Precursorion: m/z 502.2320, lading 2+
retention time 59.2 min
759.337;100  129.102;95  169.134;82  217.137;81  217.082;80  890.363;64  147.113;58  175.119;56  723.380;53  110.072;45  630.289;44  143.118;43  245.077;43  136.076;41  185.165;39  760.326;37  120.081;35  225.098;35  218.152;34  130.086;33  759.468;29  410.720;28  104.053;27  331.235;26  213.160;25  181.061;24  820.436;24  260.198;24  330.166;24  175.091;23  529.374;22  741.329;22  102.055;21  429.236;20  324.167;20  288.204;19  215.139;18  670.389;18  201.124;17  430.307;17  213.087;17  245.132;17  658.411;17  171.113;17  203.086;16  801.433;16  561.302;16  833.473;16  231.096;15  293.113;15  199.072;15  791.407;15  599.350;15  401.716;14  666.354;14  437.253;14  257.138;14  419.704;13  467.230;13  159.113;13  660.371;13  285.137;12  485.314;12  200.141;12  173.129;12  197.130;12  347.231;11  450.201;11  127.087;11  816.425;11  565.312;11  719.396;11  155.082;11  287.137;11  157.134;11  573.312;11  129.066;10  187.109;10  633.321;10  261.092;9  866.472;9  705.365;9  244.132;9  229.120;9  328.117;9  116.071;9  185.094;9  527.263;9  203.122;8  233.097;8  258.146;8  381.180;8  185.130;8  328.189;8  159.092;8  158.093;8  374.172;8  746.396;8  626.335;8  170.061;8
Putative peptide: IMEYYER
Assignment confidence: secure
Modified residues: none
Elemental formula: C45H66N10O14S
Calculated mass: 1002.4481 Da
Precursor error: +1.4 ppm
Intensity explained: 23%
Backbone bonds with an ion: 5 of 6
Source protein: V-type proton ATPase subunit E (DPMN_054015, A0A9D4HSQ5)
Position in protein: 53-59
Residues whose order the peaks leave open: Y5-E6
Identified fragments: 175.119 y1; 467.230 y3; 630.289 y4; 759.337 y5; 890.363 y6; 245.132 b2; 374.172 b3; 158.093 y1-17; 287.137 y2-17; 450.201 y3-17; 741.329 y5-18; 217.137 a2; 102.055 immonium E; 104.053 immonium M; 136.076 immonium Y

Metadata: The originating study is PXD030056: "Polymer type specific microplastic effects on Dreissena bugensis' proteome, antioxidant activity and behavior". The material is from Dreissena rostriformis bugensis. Recorded for this sample: material: digestive gland. Proteolysis was carried out with trypsin. The instrument in this experiment was Q Exactive HF-X.